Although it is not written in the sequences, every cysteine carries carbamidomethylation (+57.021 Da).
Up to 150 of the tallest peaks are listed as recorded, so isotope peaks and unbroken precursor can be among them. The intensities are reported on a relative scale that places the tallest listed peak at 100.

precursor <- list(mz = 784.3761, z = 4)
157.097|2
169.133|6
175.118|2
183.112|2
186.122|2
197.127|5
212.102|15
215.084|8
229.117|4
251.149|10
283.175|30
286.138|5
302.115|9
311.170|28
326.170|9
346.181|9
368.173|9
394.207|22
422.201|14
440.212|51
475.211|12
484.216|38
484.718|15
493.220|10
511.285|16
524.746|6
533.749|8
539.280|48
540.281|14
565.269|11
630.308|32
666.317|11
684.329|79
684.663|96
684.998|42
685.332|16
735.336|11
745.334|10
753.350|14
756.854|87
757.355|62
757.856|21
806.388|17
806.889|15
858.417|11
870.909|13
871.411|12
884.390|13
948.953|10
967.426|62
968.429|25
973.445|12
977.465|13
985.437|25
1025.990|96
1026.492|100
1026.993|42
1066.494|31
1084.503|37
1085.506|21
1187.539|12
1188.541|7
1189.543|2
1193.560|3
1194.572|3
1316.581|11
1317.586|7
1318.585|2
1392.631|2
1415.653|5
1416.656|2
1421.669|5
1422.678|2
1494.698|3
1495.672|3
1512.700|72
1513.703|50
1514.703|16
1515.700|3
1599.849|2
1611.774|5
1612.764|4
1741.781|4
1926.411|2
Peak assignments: 175.118 -> y1 +R | 346.181 -> y3 +GN | 630.308 -> y5 +HF | 745.334 -> y6 +D | 858.417 -> y7 +I | 973.445 -> y8 +D | 1187.539 -> y10 +VD | 1316.581 -> y11 +E | 1415.653 -> y12 +V | 1512.700 -> y13 +P | 756.854 -> y13^2 | 1611.774 -> y14 +V | 806.388 -> y14^2 | 870.909 -> y15^2 +E | 948.953 -> y17^2 +GV | 977.465 -> y18^2 +G | 1025.990 -> y19^2 +P | 684.329 -> y19^3 | 251.149 -> b2 +LH | 565.269 -> b5 +EGQ | 666.317 -> b6 +T | 753.350 -> b7 +S | 884.390 -> b8 +M | 985.437 -> b9 +T | 493.220 -> b9^2 | 1084.503 -> b10 +V | 1494.698 -> y13-18 | 1495.672 -> y13-17 | 735.336 -> b7-18 | 368.173 -> b7-18^2 | 967.426 -> b9-18 | 484.216 -> b9-18^2 | 1066.494 -> b10-18 | 533.749 -> b10-18^2 | 157.097 -> int. GV | 169.133 -> int. VP-28 | 197.127 -> int. VP | 212.102 -> int. PGG | 229.117 -> int. VE | 286.138 -> int. GVE | 311.170 -> int. VPGG | 326.170 -> int. EVP | 440.212 -> int. PGGVE | 539.280 -> int. PGGVEV | 484.718 -> b9-18^2 isotope | 540.281 -> int. PGGVEV isotope | 684.663 -> y19^3 isotope | 684.998 -> y19^3 2nd isotope | 685.332 -> y19^3 3rd isotope | 757.355 -> y13^2 isotope | 757.856 -> y13^2 2nd isotope | 806.889 -> y14^2 isotope | 871.411 -> y15^2 isotope | 968.429 -> b9-18 isotope | 1026.492 -> y19^2 isotope | 1026.993 -> y19^2 2nd isotope | 1085.506 -> b10 isotope | 1188.541 -> y10 isotope | 1189.543 -> y10 2nd isotope | 1317.586 -> y11 isotope | 1318.585 -> y11 2nd isotope | 1416.656 -> y12 isotope | 1513.703 -> y13 isotope | 1514.703 -> y13 2nd isotope | 1515.700 -> y13 3rd isotope | 1612.764 -> y14 isotope
Peptide call: LHEGQTSMTVPGGVEVPVEVDDIDHFGNR
ID confidence: 0.99
Calculated mass: 3133.4775 Da; Matched intensity: 91%; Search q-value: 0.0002; Taxon: Mycolicibacterium smegmatis; Order not shown by the fragments: L1-H2, E3-Q5, G13-V14, V20-D21, H25-F26, G27-N28

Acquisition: This one is from Mycolicibacterium smegmatis. The sample: material: cells; genotype: CarD-FLAG; treatment: anhydrotetracycline induction; dose: 1 ng/mL anhydrotetracycline; time: stationary phase (24 h); medium: Middlebrook 7H9 with 0.2% glycerol and 0.05% Tween 80; extract: anti-FLAG immunoprecipitation eluate. Digest: trypsin. The fragmentation method was HCD, and the measurements were made on Orbitrap Fusion Lumos.